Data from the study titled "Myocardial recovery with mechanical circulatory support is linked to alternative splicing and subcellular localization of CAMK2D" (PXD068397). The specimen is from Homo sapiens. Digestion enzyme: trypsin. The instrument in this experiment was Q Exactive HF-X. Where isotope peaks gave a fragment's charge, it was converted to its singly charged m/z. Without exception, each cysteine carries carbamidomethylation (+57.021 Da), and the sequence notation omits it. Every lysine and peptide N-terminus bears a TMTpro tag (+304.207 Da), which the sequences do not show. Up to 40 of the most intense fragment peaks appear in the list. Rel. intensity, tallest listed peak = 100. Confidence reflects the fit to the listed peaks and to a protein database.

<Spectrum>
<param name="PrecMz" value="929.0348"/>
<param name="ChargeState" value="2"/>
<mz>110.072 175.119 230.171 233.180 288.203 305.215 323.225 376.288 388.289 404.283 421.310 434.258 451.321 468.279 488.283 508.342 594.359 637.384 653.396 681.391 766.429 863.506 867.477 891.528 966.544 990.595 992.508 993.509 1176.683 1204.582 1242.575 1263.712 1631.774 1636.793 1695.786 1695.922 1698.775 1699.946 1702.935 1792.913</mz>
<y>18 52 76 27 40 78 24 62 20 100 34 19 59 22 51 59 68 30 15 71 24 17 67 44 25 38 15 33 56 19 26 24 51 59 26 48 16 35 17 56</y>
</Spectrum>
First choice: VW[Trp->Kynurenin]SPLVTEEGK
Confidence: 90%
PTMs: oxidation to kynurenine on W2; Calculated mass: 1856.0541 Da; Error: +0.5 ppm; Intensity explained: 51%; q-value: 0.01; Taxon: Homo sapiens
Explained peaks: 404.283 is b(1), 305.215 is intact tag, 681.391 is b(3), 594.359 is b(2), 867.477 is y(5), 376.288 is a(1), 451.321 is y(1), 508.342 is y(2), 1176.683 is y(8), 891.528 is b(5), 990.595 is b(6), 637.384 is y(3), 966.544 is y(6), 766.429 is y(4), 1263.712 is y(9), 653.396 is a(3)